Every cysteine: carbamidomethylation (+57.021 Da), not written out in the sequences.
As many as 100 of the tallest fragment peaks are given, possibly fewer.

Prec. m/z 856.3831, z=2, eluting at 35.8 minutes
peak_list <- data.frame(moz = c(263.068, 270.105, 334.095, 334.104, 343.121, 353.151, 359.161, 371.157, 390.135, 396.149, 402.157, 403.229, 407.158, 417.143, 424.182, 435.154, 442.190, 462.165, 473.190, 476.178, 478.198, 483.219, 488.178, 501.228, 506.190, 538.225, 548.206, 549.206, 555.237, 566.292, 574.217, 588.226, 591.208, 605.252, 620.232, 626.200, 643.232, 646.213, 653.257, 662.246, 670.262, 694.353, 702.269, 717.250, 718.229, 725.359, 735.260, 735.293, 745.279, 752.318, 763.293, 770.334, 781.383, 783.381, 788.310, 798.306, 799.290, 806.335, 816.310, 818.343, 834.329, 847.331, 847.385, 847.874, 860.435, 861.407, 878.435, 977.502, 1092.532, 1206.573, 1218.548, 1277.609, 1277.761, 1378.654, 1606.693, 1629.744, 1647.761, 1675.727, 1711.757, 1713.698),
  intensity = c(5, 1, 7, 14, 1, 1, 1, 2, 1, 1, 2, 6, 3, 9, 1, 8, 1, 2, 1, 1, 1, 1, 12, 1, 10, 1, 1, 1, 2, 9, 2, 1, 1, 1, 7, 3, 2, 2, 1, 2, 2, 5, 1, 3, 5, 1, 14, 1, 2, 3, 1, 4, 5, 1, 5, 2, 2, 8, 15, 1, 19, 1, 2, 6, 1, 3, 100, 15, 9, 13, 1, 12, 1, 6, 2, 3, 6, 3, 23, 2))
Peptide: M[Oxidation]DATANDVPSQYEVR, probability 99%
Mods: oxidation on M1
Formula: C70H110N20O28S
Theoretical neutral mass: 1710.7519 Da
Backbone bonds with an ion: 11 of 14
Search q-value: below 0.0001
Residues whose order the peaks leave open: M1-D2, E13-R15
Fragment matches: 403.229 y3 | 566.292 y4 | 694.353 y5 | 781.383 y6 | 878.435 y7 | 977.502 y8 | 1092.532 y9 | 1206.573 y10 | 1277.609 y11 | 1378.654 y12 | 263.068 b2 | 334.104 b3 | 435.154 b4 | 506.190 b5 | 620.232 b6 | 735.260 b7 | 834.329 b8 | 861.407 y7-NH3 | 371.157 b4-CH4SO | 417.143 b4-H2O | 442.190 b5-CH4SO | 488.178 b5-H2O | 717.250 b7-H2O | 718.229 b7-NH3 | 770.334 b8-CH4SO | 816.310 b8-H2O | 407.158 a4 | 478.198 a5 | 806.335 a8 | 847.874 precursor-NH3²⁺ | 1711.757 precursor | 605.252 internal-PSQYE

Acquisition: For digestion, trypsin was used. MS/MS acquired on timsTOF Pro.